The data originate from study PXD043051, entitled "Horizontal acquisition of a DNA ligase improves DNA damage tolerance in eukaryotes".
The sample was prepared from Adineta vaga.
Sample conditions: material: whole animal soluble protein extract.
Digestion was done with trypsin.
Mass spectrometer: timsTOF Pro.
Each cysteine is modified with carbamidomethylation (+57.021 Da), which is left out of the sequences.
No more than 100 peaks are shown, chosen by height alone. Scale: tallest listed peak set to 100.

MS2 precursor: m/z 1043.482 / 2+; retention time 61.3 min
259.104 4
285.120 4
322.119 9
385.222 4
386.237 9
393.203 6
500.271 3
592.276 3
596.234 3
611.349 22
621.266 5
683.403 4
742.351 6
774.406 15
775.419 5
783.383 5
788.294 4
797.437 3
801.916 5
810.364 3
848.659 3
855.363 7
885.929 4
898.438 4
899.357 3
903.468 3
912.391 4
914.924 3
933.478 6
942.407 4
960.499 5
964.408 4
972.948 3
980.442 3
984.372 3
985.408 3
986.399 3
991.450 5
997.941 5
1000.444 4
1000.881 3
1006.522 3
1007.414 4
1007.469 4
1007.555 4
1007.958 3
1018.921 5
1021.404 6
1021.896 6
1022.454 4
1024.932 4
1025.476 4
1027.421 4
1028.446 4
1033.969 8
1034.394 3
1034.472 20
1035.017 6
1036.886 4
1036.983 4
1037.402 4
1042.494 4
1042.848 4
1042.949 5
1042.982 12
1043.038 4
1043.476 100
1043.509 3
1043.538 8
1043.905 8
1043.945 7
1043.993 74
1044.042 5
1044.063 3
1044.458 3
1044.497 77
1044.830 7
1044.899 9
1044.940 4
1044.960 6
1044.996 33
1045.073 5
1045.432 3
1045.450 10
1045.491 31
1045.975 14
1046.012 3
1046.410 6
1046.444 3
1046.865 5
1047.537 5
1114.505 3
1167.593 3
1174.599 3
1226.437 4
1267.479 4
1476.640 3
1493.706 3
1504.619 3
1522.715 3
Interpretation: SN[Ammonia-loss]HIEGYAGDVWYPQPAAK (0.55)
Observed mass: 2084.949 Da
Peak identities: 322.12 [b3], 386.24 [y4], 611.35 [y6], 621.27 [b6], 774.41 [y7], 855.36 [b8], 912.39 [b9], 960.50 [y8], 991.45 [y18-NH3^2], 1027.42 [b10], 1034.47 [parent-H2O^2], 1174.60 [y10], 1522.72 [y14]